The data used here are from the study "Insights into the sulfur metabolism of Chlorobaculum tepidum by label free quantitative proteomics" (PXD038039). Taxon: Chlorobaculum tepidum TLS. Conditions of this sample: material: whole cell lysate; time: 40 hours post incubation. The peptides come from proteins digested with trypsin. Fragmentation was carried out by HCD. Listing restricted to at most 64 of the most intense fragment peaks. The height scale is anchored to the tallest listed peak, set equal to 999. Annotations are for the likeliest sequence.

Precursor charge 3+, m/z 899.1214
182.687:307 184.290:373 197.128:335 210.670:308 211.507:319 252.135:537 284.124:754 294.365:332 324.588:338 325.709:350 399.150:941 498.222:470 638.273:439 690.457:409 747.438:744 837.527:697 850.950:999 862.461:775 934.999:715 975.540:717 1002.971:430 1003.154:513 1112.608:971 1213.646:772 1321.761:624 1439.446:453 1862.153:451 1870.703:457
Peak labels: b2 197.128 | int PAD 284.124 | int PADD 399.150 | b5 498.222 | y7 747.438 | y16²⁺ 850.950 | y8 862.461 | y18²⁺ 934.999 | y9 975.540 | y10 1112.608 | y11 1213.646
ID: VPADDLTDPAPATAFTHLDATTVLSR
Match probability: 0.90
Modified residues: none
Chemical formula: C118H187N31O41
Mass error: -2.9 ppm
Intensity explained: 53%
Bonds covered: 9 of 25
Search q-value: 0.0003
Organism: Chlorobaculum tepidum
Cleavage: one end was not made by the enzyme
Residues whose order the peaks leave open: V1-P2, A3-D5, L6-D8, P9-A10, P11-F15, A20-R26